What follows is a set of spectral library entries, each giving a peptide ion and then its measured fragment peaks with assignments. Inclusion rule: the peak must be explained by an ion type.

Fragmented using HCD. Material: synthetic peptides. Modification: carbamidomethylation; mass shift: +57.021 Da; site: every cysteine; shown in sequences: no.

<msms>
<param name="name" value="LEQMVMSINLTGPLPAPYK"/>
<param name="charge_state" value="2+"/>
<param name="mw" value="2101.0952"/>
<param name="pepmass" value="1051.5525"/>
<masses>101.071 129.102 147.112 215.138 243.133 332.159 371.190 389.148 407.228 502.237 575.317 601.303 785.454 842.475 943.525 1056.589 1170.657 1283.726 1370.757 1501.808</masses>
<heights>247 231 318 245 304 204 917 274 889 444 999 261 239 459 579 220 482 188 531 570</heights>
<ann>"imm(Q)" "y1-H2O" "y1" "a2" "b2" "internal APY" "b3" "internal EQM" "y3" "b4" "y5" "b5" "y7" "y8" "y9" "y10" "y11" "y12" "y13" "y14"</ann>
</msms>
Est. probability: 99%

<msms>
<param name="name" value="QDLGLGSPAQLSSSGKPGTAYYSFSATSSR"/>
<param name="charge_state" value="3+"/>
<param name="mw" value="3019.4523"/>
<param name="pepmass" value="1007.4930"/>
<masses>101.071 155.081 169.097 171.113 175.119 186.124 216.098 226.082 227.065 244.093 273.156 286.139 297.156 315.165 339.168 340.149 357.177 369.176 384.189 396.189 397.171 399.226 410.241 414.198 450.232 490.229 499.288 509.273 510.258 521.271 527.285 566.292 567.278 584.310 608.302 653.323 654.315 671.341 747.845 755.374 811.901 842.402 883.930 927.437 949.469 970.957 1001.488 1005.469 1027.498 1063.550 1082.525 1083.001 1091.526 1127.040 1166.564 1168.527 1175.575 1219.093 1238.594 1239.571 1247.598 1304.136 1323.634 1324.152 1332.643 1340.603 1397.640 1446.695 1477.679 1494.688 1679.811 1766.851 1940.905</masses>
<heights>81 45 55 56 56 172 89 126 87 409 70 97 298 50 71 199 263 50 48 131 381 47 135 177 74 48 74 56 147 98 57 63 117 68 162 157 83 100 111 119 43 208 59 82 64 197 175 213 154 43 43 96 107 55 83 159 651 157 78 178 578 80 47 47 192 45 79 47 44 999 69 44 51</heights>
<ann>"a1" "internal PG" "internal PA" "internal LG" "y1" "internal GK" "a2" "b2-H2O" "b2-NH3" "b2" "internal SGK" "internal DLG" "internal PAQ" "internal GLGS" "b3-H2O" "b3-NH3" "b3" "y7-H2O²⁺" "internal SPAQ" "b4-H2O" "b4-NH3" "internal DLGL" "internal PAQL" "b4" "y4" "internal PGTAY" "a5" "b5-H2O" "b5-NH3" "y5" "b5" "b6-H2O" "b6-NH3" "b6" "y6" "b7-H2O" "b7-NH3" "b7" "y14²⁺" "y7" "y15²⁺" "y8" "y17²⁺" "y18²⁺" "b10-H2O" "y19²⁺" "precursor-H2O³⁺" "y9" "y20²⁺" "b11-NH3" "y21-H2O²⁺" "y21-NH3²⁺" "y21²⁺" "y22²⁺" "y23-H2O²⁺" "y10" "y23²⁺" "y24²⁺" "y25-H2O²⁺" "y11" "y25²⁺" "y26²⁺" "b14-H2O" "y27-NH3²⁺" "y27²⁺" "y12" "y13" "y29²⁺" "y14-NH3" "y14" "y16" "y17" "y19"</ann>
</msms>
Est. probability: 99%

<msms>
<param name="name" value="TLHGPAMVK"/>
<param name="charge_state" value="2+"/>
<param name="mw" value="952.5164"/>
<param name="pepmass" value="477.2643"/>
<masses>104.052 110.071 129.102 130.086 147.112 155.081 167.092 169.096 187.144 195.087 215.139 226.118 228.169 246.180 251.149 300.138 308.169 334.186 345.674 352.197 357.157 363.174 370.198 377.219 381.226 399.203 409.220 426.740 448.254 468.260 545.310 559.296 577.310 602.331 680.356 690.338 708.347 739.389 779.421 789.402 807.417</masses>
<heights>16 339 165 157 266 13 12 16 468 91 57 30 14 114 34 30 17 64 12 206 51 56 999 43 12 25 67 56 11 14 141 20 85 511 47 41 162 333 20 20 38</heights>
<ann>"imm(M)" "imm(H)" "y1-H2O" "y1-NH3" "y1" "internal GP" "internal HG-CO" "internal PA" "a2" "internal HG" "b2" "internal GPA" "y2-H2O" "y2" "internal LH" "internal PAM" "internal LHG" "b3-H2O" "b7-H2O²⁺" "b3" "internal GPAM" "internal HGPA" "y7²⁺" "y3" "a4" "internal PAMV" "b4" "y8²⁺" "y4" "precursor-H2O²⁺" "y5" "b6-H2O" "b6" "y6" "a7" "b7-H2O" "b7" "y7" "a8" "b8-H2O" "b8"</ann>
</msms>
Est. probability: 99%

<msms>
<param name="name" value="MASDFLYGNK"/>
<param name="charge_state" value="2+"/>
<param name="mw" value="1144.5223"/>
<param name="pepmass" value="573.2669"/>
<masses>104.053 120.081 129.102 147.112 159.077 175.089 203.067 203.084 261.155 274.102 290.116 301.150 318.176 350.134 371.199 387.132 405.142 421.170 463.222 464.213 472.228 481.239 498.741 524.217 552.211 564.262 594.324 647.283 665.294 741.392 856.418 925.438 926.429 943.449 996.476 1014.486</masses>
<heights>20 17 53 28 12 673 19 485 43 14 72 12 172 39 10 28 53 15 75 26 14 231 33 19 26 154 145 17 25 175 160 31 18 999 47 474</heights>
<ann>"imm(M)" "imm(F)" "y1-H2O" "y1" "internal AS" "a2" "internal SD" "b2" "y2" "internal ASD" "b3" "y3-NH3" "y3" "internal SDF" "y6²⁺" "b4-H2O" "b4" "internal ASDF" "y8-H2O²⁺" "y4-NH3" "y8²⁺" "y4" "y9-H2O²⁺" "a5" "b5" "precursor-H2O²⁺" "y5" "b6-H2O" "b6" "y6" "y7" "y8-H2O" "y8-NH3" "y8" "y9-H2O" "y9"</ann>
</msms>
Est. probability: 99%